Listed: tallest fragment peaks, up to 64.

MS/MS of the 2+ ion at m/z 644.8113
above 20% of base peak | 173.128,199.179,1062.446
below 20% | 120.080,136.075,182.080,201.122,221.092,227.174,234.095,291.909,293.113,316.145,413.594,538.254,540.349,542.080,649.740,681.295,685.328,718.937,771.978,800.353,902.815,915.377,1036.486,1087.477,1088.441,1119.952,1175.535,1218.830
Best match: IIFDDFREAY - 99%
Chemical formula: C61H85N13O18; Calculated monoisotopic mass: 1287.6136 Da; Mass error: -4.3 ppm; Matched intensity: 74%; Protein match: Dolichyl-diphosphooligosaccharide--protein glycosyltransferase subunit STT3A (STT3A, P46977); Species: Homo sapiens; Precursor neutral mass: 1287.608 Da; Order not shown by the fragments: R7-A9
Fragment assignments: F immonium at 120.080, Y immonium at 136.075, y1 at 182.080, a2 at 199.179, b2 at 227.174, y4 at 538.254, y5 at 685.328, y6 at 800.353, y7 at 915.377, y8 at 1062.446, y9 at 1175.535

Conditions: Sample source (organism): Homo sapiens. MS/MS fragmentation: HCD.